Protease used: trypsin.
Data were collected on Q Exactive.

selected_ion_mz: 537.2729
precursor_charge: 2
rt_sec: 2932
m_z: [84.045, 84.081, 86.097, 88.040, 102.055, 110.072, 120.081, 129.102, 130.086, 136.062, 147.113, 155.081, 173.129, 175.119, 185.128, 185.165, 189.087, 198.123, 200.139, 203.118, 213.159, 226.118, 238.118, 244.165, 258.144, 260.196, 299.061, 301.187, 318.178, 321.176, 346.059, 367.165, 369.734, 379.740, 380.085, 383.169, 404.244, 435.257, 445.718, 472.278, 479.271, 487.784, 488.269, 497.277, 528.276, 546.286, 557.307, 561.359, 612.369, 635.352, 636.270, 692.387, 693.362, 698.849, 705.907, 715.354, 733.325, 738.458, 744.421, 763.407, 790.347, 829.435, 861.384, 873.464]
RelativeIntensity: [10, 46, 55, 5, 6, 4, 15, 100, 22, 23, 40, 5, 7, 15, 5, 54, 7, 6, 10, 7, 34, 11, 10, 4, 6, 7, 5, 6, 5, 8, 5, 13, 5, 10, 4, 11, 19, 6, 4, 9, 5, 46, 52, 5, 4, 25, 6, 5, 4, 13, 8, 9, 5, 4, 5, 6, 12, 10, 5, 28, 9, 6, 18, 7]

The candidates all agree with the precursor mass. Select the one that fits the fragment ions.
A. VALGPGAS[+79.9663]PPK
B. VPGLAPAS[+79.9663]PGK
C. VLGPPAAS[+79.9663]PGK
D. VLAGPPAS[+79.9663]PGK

Option D: VLAGPPAS[+79.9663]PGK. Per candidate, the matched b and y ions number 6 for A, 3 for B, 4 for C and 8 for D.

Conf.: 0.99
Explained peaks:
129.10  y1-H2O
86.10  immonium L/I
185.17  a2
84.08  immonium K-NH3
147.11  y1
213.16  b2
763.41  y9-H3PO4
130.09  y1-NH3
861.38  y9
635.35  y7-H3PO4
367.17  y7²⁺
733.33  y7
226.12  internal AGP
790.35  y8
636.27  y6
301.19  y3
318.18  y7-H3PO4²⁺